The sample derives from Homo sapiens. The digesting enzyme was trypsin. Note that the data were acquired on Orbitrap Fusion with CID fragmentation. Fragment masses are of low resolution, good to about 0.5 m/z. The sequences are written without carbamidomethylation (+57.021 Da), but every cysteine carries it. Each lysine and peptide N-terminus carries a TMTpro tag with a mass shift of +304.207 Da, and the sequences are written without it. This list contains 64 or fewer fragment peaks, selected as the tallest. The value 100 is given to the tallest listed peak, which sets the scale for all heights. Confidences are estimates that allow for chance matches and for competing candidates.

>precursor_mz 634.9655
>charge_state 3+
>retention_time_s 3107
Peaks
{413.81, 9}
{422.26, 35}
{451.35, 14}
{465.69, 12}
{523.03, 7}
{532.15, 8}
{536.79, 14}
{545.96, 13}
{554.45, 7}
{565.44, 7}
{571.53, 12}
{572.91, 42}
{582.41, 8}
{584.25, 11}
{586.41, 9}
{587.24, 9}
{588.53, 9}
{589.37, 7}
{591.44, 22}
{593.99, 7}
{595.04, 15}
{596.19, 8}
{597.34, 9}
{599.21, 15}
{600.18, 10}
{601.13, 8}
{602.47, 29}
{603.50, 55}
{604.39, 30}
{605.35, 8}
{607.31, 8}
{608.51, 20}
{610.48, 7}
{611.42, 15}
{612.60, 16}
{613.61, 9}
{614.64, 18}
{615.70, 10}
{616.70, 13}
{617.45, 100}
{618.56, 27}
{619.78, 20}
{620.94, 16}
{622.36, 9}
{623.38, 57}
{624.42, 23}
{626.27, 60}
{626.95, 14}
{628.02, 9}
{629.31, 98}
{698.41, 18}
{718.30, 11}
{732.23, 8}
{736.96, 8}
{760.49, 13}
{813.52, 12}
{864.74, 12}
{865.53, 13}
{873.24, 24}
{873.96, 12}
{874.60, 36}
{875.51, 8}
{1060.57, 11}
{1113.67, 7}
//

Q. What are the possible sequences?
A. {"ATNHDSCDSCK": "99%"}

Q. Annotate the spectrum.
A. [(422.26, "b5(2+)"), (451.35, "y1"), (465.69, "b6(2+)"), (545.96, "b7(2+)"), (588.53, "y7(2+)"), (591.44, "b3"), (603.50, "b8(2+)"), (611.42, "y2"), (629.31, "parent-H2O(3+)"), (698.41, "y3"), (813.52, "y4"), (1060.57, "y6")]

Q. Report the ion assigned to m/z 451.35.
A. m/z 451.35 is y1: the last residue (K), charge 1+.

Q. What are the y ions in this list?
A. y1, y2, y3, y4, y6 and y7.

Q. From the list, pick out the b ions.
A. b3, b5, b6, b7 and b8.